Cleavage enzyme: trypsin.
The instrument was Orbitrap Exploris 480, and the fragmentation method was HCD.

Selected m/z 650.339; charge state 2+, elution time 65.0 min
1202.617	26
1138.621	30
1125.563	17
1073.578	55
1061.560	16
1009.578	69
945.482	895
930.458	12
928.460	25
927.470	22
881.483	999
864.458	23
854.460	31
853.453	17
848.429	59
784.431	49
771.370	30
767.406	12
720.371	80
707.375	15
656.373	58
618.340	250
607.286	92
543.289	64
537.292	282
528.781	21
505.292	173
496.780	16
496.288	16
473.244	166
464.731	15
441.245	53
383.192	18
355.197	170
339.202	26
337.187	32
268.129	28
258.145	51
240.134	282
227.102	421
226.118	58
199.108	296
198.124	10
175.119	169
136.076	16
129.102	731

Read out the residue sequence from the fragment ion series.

The neutral mass of the precursor (m/z 650.339, 2+) is 1298.663 Da.

y series from the C-terminal end, starting value H2O + H+ (19.018):
y1 175.119: +156.101 = R
y? 607.286: +432.167 = a gap that this step does not resolve
y? 720.371: +113.085 = L/I
y? 848.429: +128.058 = Q
y? 945.482: +97.053 = P
y? 1073.578: +128.096 = K
y? 1202.617: +129.039 = E
Step from the last y ion to MH+: 97.05 = P

b ladder (N-terminus first), start = proton (1.007):
b2 227.102: +226.095 = a gap (could be E + P, in either order)
b3 355.197: +128.095 = K
b? 1125.563: +770.366 = a gap that this step does not resolve
Remaining mass between the last b ion and MH+ - H2O: 156.10 = R

Sequence with mass gaps: PEKPQL<432.167>R. Mass does not tell L from I, so L stands for either.

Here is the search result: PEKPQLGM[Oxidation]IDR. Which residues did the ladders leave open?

432.167: GM[Oxidation]ID, 432.168 by calculation
The whole peptide comes to 1298.665 Da, against 1298.663 measured.

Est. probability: 0.99
Assignments: [(175.119, "y1+"), (607.286, "y5+"), (720.371, "y6+"), (848.429, "y7+"), (945.482, "y8+"), (473.244, "y8++"), (1073.578, "y9+"), (537.292, "y9++"), (1202.617, "y10+"), (227.102, "b2+"), (355.197, "b3+"), (1125.563, "b10+"), (543.289, "y5-CH4SO+"), (656.373, "y6-CH4SO+"), (784.431, "y7-CH4SO+"), (881.483, "y8-CH4SO+"), (927.470, "y8-H2O+"), (928.460, "y8-NH3+"), (441.245, "y8-CH4SO++"), (464.731, "y8-NH3++"), (1009.578, "y9-CH4SO+"), (505.292, "y9-CH4SO++"), (528.781, "y9-NH3++"), (1138.621, "y10-CH4SO+"), (337.187, "b3-H2O+"), (1061.560, "b10-CH4SO+"), (199.108, "a2+"), (618.340, "prec-CH4SO++"), (198.124, "internal PQ-CO"), (226.118, "internal PQ"), (240.134, "internal EK-H2O"), (258.145, "internal EK"), (339.202, "internal PQL")]